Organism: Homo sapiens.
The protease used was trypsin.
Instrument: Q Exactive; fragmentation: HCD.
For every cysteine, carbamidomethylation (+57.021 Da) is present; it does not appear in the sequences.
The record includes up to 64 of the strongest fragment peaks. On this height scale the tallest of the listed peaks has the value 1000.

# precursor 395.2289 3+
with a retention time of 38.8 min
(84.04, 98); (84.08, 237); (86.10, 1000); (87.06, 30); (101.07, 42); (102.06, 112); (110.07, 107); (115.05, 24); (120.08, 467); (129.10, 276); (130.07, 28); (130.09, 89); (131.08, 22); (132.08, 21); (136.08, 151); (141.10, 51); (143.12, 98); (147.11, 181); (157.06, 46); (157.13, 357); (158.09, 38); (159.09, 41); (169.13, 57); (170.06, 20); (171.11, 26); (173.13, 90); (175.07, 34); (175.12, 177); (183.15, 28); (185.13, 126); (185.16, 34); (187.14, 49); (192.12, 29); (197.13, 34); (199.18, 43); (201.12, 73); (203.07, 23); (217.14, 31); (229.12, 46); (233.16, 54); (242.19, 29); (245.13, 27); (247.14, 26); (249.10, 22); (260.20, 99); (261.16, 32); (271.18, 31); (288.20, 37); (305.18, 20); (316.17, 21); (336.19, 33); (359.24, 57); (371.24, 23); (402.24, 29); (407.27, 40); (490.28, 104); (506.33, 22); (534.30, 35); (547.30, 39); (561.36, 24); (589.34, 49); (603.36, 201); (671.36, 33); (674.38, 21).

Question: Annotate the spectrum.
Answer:
147.11  y1
260.20  y2
407.27  y3
506.33  y4
402.24  b4
129.10  y1-H2O
130.09  y1-NH3
242.19  y2-H2O
84.04  imm E-H2O
84.08  imm K-NH3
86.10  imm L/I
102.06  imm E
120.08  imm F

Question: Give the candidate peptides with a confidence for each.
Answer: KVSSFEVFLK (99%)